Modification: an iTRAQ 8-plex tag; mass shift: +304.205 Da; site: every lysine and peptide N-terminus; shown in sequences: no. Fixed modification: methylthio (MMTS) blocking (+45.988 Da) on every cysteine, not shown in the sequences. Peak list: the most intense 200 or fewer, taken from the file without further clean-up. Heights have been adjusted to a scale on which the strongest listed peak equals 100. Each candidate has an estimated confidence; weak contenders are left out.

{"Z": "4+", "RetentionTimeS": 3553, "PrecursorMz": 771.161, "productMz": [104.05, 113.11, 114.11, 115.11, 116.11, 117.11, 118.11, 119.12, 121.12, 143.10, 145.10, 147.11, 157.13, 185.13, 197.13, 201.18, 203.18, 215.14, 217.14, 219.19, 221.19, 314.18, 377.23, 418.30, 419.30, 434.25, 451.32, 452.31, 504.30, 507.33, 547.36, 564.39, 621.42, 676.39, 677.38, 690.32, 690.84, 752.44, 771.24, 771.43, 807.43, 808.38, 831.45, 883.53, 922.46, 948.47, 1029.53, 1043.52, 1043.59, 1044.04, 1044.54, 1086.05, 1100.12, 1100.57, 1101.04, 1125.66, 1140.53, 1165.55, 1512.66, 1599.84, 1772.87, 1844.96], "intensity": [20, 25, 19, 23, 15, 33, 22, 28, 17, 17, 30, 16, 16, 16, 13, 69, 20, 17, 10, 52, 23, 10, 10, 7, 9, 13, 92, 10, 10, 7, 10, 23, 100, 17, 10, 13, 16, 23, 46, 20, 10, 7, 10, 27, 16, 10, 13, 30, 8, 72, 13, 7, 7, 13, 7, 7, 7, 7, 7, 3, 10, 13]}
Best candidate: EIEMASEERPPAQALEIMMGLK, probability 90%
Modified residues: only the fixed ones
Formula: C119[13C]14H225N33[15N]2O41S3
Theoretical neutral mass: 3080.6170 Da
Intensity explained: 41%
Bond coverage: 9 of 21
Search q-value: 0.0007
From protein: Microtubule-associated protein 4 (MAP4, P27816)
Precursor neutral mass: 3080.615 Da
Assigned peaks:
imm(M) 104.05
reporter 113.11
reporter 114.11
reporter 115.11
reporter 116.11
reporter 117.11
reporter 118.11
reporter 119.12
reporter 121.12
b1 434.25
y1 451.32
y2 564.39
y3 621.42
b3 676.39
b4 807.43
b14++ 922.46
b16++ 1043.52
b13 1772.87

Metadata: Sample source (organism): Homo sapiens. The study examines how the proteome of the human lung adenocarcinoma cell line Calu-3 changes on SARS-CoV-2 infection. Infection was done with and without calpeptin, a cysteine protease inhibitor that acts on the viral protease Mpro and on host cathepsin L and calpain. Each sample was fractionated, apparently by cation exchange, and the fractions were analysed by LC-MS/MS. Conditions of this sample: strain: Calu-3; material: cells. Protease for the digest: trypsin. Instrument of acquisition: TripleTOF 5600.